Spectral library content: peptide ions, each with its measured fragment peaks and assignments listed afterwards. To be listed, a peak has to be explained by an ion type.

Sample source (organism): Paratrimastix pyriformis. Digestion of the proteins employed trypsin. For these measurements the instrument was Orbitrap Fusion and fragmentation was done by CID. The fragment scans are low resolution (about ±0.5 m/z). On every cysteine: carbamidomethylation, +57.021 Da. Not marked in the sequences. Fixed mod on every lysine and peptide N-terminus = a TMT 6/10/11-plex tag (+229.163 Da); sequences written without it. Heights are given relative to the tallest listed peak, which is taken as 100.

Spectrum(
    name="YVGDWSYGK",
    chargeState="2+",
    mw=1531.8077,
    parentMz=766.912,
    peaks=[(365.26, 10, "a(1)+"), (376.27, 6, "y(1)+"), (393.26, 23, "b(1)+"), (394.25, 8, "b(1)+ isotope"), (433.32, 18, "y(2)+"), (434.24, 6, "y(2)+ isotope"), (464.26, 5, "a(2)+"), (492.24, 14, "b(2)+"), (549.29, 5, "b(3)+"), (596.34, 12, "y(3)+"), (664.32, 100, "b(4)+"), (665.33, 56, "b(4)+ isotope"), (683.31, 17, "y(4)+"), (850.29, 6, "b(5)+"), (869.43, 63, "y(5)+"), (937.43, 5, "b(6)+"), (984.46, 5, "y(6)+"), (1041.49, 16, "y(7)+"), (1100.55, 4, "b(7)+"), (1140.60, 13, "y(8)+")]
)
Assignment confidence: very high, 99%

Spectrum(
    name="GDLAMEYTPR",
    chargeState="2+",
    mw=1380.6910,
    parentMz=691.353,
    peaks=[(255.18, 18, "y(2)-NH3+"), (272.15, 7, "y(2)+"), (287.25, 5, "b(1)+"), (402.15, 73, "b(2)+"), (515.29, 13, "b(3)+"), (518.22, 14, "y(4)-H2O+"), (536.27, 72, "y(4)+"), (558.36, 4, "a(4)+"), (586.28, 33, "b(4)+"), (665.44, 6, "y(5)+"), (682.26, 64, "prec-H2O++"), (717.39, 20, "b(5)+"), (846.43, 100, "b(6)+"), (867.47, 18, "y(7)+"), (980.66, 98, "y(8)+"), (1009.48, 25, "b(7)+"), (1092.57, 12, "b(8)-H2O+"), (1110.56, 36, "b(8)+")]
)
Assignment confidence: very high, 99%

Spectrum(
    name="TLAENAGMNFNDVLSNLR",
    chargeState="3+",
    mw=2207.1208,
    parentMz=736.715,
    peaks=[(288.29, 12, "y(2)+"), (402.27, 23, "y(3)+"), (403.28, 6, "y(3)+ isotope"), (415.40, 16, "b(6)++"), (443.88, 34, "b(7)++"), (489.29, 100, "y(4)+"), (490.31, 26, "y(4)+ isotope"), (515.34, 11, "b(3)+"), (566.53, 14, "b(9)++"), (596.22, 10, "y(10)++"), (602.33, 66, "y(5)+"), (603.34, 24, "y(5)+ isotope"), (639.81, 81, "b(10)++"), (644.26, 15, "b(4)+"), (645.34, 6, "b(4)+ isotope"), (662.10, 14, "y(11)++"), (690.78, 10, "y(12)++"), (696.73, 6, "b(11)++"), (701.38, 19, "y(6)+"), (702.43, 8, "y(6)+ isotope"), (754.63, 53, "b(12)++"), (758.44, 20, "b(5)+"), (759.47, 7, "b(5)+ isotope"), (803.81, 36, "b(13)++"), (816.44, 22, "y(7)+"), (817.58, 12, "y(7)+ isotope"), (829.46, 33, "b(6)+"), (830.46, 14, "b(6)+ isotope"), (860.80, 77, "b(14)++"), (886.45, 41, "b(7)+"), (887.44, 20, "b(7)+ isotope"), (913.51, 6, "y(8)-NH3+"), (930.49, 39, "y(8)+"), (931.54, 25, "y(8)+ isotope"), (1017.98, 97, "b(17)++"), (1077.62, 15, "y(9)+"), (1131.59, 9, "b(9)+"), (1191.71, 15, "y(10)+")]
)
Assignment confidence: very high, 99%